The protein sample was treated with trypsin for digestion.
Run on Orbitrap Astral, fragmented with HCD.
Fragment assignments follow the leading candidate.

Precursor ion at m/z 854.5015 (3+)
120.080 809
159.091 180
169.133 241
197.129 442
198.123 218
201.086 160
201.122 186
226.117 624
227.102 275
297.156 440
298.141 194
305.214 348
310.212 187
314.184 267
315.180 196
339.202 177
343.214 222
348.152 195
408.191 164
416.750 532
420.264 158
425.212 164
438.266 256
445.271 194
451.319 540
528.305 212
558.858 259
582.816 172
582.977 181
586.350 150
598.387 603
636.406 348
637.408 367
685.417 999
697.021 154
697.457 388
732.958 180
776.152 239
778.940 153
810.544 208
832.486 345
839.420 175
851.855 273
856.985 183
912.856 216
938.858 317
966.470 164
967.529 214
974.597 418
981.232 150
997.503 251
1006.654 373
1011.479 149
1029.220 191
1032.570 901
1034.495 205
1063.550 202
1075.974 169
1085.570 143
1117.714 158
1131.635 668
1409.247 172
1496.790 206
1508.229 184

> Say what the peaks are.
- 451.32: y1
- 598.39: y2
- 697.46: y3
- 810.54: y4
- 1006.65: y6
- 586.35: b3
- 685.42: b4
- 832.49: b5
- 1032.57: b7
- 1131.64: b8
- 297.16: internal-PQA
- 310.21: internal-PVL
- 348.15: internal-FAE
- 425.21: internal-PQAQ
- 120.08: immonium F
- 305.21: whole tag

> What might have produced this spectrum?
[+304.2071]-PPSVFAEVPQAQPVLVFK[+304.2071] (prob. 0.99)